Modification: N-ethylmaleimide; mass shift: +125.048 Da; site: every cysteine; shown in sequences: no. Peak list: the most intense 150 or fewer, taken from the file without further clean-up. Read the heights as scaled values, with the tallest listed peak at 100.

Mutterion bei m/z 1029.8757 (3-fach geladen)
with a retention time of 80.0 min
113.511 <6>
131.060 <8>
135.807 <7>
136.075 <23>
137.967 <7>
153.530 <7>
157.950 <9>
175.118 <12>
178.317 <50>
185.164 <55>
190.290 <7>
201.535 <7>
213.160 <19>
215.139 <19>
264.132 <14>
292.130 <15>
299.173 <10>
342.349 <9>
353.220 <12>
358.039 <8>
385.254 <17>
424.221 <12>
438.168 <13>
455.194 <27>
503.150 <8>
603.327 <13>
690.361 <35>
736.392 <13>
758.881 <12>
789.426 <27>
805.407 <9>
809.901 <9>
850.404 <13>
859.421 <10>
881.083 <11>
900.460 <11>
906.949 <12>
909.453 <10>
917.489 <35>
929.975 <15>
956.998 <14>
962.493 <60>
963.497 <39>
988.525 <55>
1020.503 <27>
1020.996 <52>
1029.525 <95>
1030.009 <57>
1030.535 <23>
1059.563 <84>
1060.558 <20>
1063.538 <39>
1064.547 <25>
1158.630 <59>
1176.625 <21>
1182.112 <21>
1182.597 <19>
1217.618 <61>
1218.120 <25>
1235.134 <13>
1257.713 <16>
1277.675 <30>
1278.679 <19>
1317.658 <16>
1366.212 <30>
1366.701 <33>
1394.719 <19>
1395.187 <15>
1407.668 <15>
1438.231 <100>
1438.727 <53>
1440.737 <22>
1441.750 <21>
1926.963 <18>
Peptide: LVSGPSLAAEVHPLDENTVVAAQVSSMPLR
Certainty: 0.99
Theoretical neutral mass: 3086.6070 Da
Error: -0.6 ppm
Explained intensity: 45%
Bond coverage: 15 of 29
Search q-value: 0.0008
Observed mass: 3086.605 Da
Residues whose order the peaks leave open: L1-V2, P5-L7, A9-T18, S26-M27, P28-L29
Ion assignments: {"175.118": "y(1)", "185.164": "a(2)", "213.160": "b(2)", "299.173": "int AQV", "385.254": "y(3)", "603.327": "y(5)", "690.361": "y(6)", "789.426": "y(7)", "900.460": "y(8)-NH3", "906.949": "b(18)-H2O 2+", "917.489": "y(8)", "956.998": "b(19)-NH3 2+", "988.525": "y(9)", "1059.563": "y(10)", "1060.558": "y(10) iso1", "1158.630": "y(11)", "1182.112": "y(22) 2+", "1217.618": "y(23) 2+", "1218.120": "y(23) 2+ iso1", "1257.713": "y(12)", "1277.675": "b(26)-H2O 2+", "1366.212": "y(26) 2+", "1394.719": "y(27) 2+", "1438.231": "y(28) 2+", "1438.727": "y(28) 2+ iso1"}

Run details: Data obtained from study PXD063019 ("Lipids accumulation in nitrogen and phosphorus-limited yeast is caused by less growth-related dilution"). The study covers Yarrowia lipolytica and Rhodotorula toruloides. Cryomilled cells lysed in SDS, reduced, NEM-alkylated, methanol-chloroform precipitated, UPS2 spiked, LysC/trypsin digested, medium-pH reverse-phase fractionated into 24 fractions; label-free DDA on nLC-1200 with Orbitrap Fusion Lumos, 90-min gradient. Sample conditions: strain: IFO0880; material: cells; method: label-free data-dependent acquisition, Orbitrap Fusion Lumos. The digestion used trypsin. Frag. method: HCD.